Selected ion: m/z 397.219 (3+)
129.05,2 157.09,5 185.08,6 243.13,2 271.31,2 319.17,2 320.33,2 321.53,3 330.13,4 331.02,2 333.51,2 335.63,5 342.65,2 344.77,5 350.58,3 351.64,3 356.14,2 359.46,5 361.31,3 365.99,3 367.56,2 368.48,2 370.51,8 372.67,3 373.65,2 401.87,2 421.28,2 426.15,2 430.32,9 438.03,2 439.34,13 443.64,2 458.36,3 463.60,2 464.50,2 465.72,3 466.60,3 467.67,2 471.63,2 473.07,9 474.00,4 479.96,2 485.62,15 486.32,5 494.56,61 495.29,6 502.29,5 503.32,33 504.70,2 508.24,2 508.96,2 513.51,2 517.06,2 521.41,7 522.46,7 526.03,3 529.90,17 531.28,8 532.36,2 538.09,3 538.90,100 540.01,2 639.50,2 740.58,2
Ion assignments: 538.90 y9^2, 494.56 y8-H2O^2, 503.32 y8^2, 529.90 y9-H2O^2, 439.34 y7^2, 430.32 y7-H2O^2, 370.51 y6^2, 185.08 b2, 344.77 b6^2, 502.29 y4, 458.36 b8^2, 639.50 y5, 740.58 y6
Peptide: IAQHTHNLQK, probability 99%
PTMs: none
Molecular formula: C51H84N18O15
Calculated mass: 1188.6364 Da
Share of listed intensity explained: 62%
Backbone bonds with an ion: 7 of 9
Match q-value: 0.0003
Measured neutral mass: 1188.635 Da
Stretches of unproven order: N7-L8, Q9-K10

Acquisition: The peptides come from proteins digested with trypsin. Fragment m/z values are accurate only to about 0.5.